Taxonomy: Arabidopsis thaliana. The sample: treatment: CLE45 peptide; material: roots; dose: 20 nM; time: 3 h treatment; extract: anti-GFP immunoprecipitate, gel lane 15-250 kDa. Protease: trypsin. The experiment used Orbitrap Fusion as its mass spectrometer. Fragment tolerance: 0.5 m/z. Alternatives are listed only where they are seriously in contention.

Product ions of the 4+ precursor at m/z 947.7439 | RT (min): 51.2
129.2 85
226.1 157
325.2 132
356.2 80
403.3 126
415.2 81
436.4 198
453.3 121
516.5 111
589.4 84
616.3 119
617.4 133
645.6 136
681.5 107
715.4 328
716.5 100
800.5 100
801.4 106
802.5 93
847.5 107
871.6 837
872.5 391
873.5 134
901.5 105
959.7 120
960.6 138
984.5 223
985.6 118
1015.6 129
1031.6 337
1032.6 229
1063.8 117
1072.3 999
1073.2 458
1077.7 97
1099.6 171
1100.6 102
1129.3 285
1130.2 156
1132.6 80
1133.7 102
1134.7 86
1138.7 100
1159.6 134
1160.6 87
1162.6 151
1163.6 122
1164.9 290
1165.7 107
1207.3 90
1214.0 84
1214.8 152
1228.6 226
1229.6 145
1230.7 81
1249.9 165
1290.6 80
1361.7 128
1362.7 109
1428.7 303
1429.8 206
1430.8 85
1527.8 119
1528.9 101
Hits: {"FKELVDDLAMQAVANPQVQYVSIEDIPEEIKQK": "confident"}
Modified residues: none
Formula: C169H271N41O55S
Calculated monoisotopic mass: 3786.9390 Da
Precursor mass error: +2.0 ppm
Intensity explained: 62%
Cleavages seen: 18 of 32
Order not shown by the fragments: F1-V5, P16-Q17, V18-Y20, S22-I23, P27-I30, K31-K33
Fragment ions: 129.2 (y1-H2O) | 403.3 (y3) | 436.4 (y7(2+)) | 516.5 (y4 or b9(2+)) | 589.4 (a5) | 617.4 (b5) | 681.5 (b12(2+)) | 847.5 (b7) | 871.6 (y7) | 872.5 (y7 M+1) | 959.7 (y16(2+)) | 960.6 (b8) | 984.5 (y8) | 1031.6 (b9) | 1032.6 (b9 M+1) | 1072.3 (y18(2+)) | 1099.6 (y9) | 1100.6 (y9 M+1) | 1129.3 (y19(2+)) | 1162.6 (b10) | 1163.6 (b10 M+1) | 1164.9 (y20(2+)) | 1228.6 (y10) | 1229.6 (y10 M+1) | 1249.9 (y22(2+)) | 1290.6 (b11) | 1361.7 (b12) | 1362.7 (b12 M+1) | 1428.7 (y12) | 1429.8 (y12 M+1) | 1527.8 (y13)